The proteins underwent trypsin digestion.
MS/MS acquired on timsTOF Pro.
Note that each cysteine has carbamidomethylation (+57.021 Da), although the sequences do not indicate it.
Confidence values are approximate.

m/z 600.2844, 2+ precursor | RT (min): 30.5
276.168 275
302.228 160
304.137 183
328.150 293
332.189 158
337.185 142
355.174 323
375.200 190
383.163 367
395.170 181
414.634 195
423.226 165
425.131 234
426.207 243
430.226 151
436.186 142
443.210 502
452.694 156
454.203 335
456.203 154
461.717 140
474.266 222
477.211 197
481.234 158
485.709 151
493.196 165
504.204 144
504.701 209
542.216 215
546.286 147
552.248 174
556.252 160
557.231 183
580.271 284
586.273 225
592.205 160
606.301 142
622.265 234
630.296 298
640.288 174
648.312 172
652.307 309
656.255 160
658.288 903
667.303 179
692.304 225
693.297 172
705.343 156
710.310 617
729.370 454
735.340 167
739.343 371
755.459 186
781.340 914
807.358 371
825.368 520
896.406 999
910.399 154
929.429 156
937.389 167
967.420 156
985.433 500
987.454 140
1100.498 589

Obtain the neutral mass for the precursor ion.
M = (m/z − 1.00728) × 2 = 1198.554 Da.

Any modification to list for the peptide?
No, there is none to report.

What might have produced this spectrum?
1) VGFASASHPTEP, probability 99%

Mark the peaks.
[(443.210, "y4+"), (580.271, "y5+"), (667.303, "y6+"), (825.368, "y8+"), (896.406, "y9+"), (1100.498, "y11+"), (375.200, "b4+"), (328.150, "y3-H2O+"), (807.358, "y8-H2O+"), (739.343, "b8-H2O+"), (276.168, "a3+"), (383.163, "int. SASH")]

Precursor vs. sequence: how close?
The deviation from the calculated m/z of 600.2882 is -6.3 ppm.

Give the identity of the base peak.
The peak at m/z 896.406 belongs to y9+, i.e. the last 9 residues (ASASHPTEP), charge 1+.

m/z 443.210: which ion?
m/z 443.210 = y4+; the last 4 residues (PTEP), charge 1+.

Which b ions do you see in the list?
b4.